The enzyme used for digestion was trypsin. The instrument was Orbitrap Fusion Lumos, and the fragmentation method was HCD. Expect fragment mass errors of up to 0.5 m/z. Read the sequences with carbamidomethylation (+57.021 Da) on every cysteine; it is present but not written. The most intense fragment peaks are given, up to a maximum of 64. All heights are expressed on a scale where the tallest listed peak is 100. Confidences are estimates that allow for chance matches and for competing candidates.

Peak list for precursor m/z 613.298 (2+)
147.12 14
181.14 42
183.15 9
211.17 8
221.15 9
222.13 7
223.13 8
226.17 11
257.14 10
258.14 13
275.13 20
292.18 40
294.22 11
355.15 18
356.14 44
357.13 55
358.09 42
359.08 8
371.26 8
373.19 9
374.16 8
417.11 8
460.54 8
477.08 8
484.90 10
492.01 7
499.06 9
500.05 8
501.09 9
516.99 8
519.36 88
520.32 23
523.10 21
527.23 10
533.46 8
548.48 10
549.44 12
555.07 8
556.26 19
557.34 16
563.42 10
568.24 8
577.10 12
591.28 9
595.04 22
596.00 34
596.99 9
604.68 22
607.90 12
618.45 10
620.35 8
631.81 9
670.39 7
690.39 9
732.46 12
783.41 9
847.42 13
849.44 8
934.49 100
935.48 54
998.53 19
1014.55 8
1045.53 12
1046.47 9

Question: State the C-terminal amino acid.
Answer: K = lysine.

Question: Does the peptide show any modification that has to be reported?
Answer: No modification to report.

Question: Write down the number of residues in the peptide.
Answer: 10 amino acid residues.

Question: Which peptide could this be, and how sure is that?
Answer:
1) YQSDNVPQFK (confident)

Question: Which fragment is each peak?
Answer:
* 147.12 = y1
* 294.22 = y2
* 519.36 = y4
* 618.45 = y5
* 732.46 = y6
* 847.42 = y7
* 934.49 = y8
* 292.18 = b2
* 1045.53 = y9-NH3
* 275.13 = b2-NH3
* 591.28 = b5-NH3
* 690.39 = b6-NH3
* 520.32 = y4 iso1
* 935.48 = y8 iso1
* 1046.47 = y9-NH3 iso1